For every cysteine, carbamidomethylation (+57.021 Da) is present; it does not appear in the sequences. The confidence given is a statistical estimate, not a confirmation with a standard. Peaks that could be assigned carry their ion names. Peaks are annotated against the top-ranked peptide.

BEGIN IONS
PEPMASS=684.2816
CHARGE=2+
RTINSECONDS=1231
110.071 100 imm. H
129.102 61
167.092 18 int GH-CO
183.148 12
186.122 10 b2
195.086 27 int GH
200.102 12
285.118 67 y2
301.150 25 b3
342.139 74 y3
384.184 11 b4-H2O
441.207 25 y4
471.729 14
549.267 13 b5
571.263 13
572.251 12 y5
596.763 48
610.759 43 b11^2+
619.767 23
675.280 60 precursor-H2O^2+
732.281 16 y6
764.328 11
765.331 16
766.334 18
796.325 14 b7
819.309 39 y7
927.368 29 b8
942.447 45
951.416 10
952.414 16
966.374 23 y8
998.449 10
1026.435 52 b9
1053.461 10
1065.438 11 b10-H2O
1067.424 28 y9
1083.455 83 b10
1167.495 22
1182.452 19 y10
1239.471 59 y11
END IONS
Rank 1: KGDTFSCMVGHE (confidence 90%)
PTMs: only the fixed ones | Chemical formula: C56H86N16O20S2 | Calculated mass: 1366.5646 Da | Bond coverage: 11 of 11 | Taxon: Homo sapiens | Cleavage: one end was not made by the enzyme

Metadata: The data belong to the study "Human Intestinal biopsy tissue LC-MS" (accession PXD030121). Taxonomy: Homo sapiens. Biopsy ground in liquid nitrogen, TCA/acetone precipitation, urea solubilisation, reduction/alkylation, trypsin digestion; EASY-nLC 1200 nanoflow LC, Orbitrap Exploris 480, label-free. Proteolysis: trypsin. For these measurements the instrument was Orbitrap Exploris 480 and fragmentation was done by HCD.